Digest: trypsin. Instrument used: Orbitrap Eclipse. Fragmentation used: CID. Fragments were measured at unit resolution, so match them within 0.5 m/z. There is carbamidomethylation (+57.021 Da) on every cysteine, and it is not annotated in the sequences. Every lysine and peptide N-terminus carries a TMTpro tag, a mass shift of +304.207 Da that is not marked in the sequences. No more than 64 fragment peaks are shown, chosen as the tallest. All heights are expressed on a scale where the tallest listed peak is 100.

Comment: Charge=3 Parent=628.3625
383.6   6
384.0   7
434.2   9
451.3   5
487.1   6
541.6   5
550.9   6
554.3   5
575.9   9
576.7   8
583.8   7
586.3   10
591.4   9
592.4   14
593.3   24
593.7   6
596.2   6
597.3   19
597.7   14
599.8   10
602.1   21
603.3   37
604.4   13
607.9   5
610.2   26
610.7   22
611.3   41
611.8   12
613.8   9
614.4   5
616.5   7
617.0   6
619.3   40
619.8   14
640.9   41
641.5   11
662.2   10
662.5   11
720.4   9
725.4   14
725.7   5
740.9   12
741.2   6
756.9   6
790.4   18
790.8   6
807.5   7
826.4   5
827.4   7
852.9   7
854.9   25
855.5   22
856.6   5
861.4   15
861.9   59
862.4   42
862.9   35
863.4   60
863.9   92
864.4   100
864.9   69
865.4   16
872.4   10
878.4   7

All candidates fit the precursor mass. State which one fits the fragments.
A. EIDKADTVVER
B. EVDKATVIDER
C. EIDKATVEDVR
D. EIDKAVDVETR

(A)
Number of matched b and y ions: 10 for A, 5 for B, 7 for C and 7 for D.

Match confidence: high, 99%
Fragment ions:
y_5	603.3
y_8++ +KAD	611.3
y_10++ +ID	725.4
b_1 +E	434.2
b_3 +ID	662.5
b_6++ +KAD	640.9
b_8++ +TV	740.9
b_9++ +V	790.4
b_10++ +E	854.9
y_5 iso1	604.4